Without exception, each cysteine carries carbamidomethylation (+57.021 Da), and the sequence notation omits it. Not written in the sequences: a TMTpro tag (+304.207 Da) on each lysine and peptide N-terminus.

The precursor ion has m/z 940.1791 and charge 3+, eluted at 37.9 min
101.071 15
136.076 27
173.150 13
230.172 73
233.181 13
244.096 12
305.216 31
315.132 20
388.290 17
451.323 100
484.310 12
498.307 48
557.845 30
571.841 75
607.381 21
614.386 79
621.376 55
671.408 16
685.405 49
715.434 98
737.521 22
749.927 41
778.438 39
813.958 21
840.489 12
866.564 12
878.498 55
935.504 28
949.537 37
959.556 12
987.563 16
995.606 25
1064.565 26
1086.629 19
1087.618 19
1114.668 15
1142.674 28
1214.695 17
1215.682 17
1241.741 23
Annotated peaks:
y1+ +K	451.323
y2+ +Y	614.386
y3+ +T	715.434
y4+ +Y	878.498
y5+ +A	949.537
y6+ +D	1064.565
b1+ +K	737.521
b2+ +E	866.564
b3+ +E	995.606
b3++	498.307
b4+ +F	1142.674
b4++	571.841
b5+ +V	1241.741
b5++	621.376
b6++ +Q	685.405
b7++ +E	749.927
b8++ +G	778.438
b9++ +A	813.958
b11++ +QD	935.504
int. QD	244.096
int. QEG	315.132
immonium Q	101.071
immonium Y	136.076
whole tag	305.216
Assignment: KEEFVQEGAQDAYTYK 0.99
Molecular formula: C109[13C]21H199N23[15N]6O39 | Theoretical neutral mass: 2817.5007 Da | Precursor mass error: +5.3 ppm | Protein's organism: Mus musculus | Neutral mass: 2817.515 Da | Order taken from the database: none

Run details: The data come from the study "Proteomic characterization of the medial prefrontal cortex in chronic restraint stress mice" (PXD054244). Sample: Mus musculus. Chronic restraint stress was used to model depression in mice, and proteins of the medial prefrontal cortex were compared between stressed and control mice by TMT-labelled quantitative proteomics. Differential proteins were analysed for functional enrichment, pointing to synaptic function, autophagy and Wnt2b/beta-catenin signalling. Sample conditions: material: medial prefrontal cortex. Protease for the digest: trypsin. The peptides were measured on Orbitrap Fusion Lumos.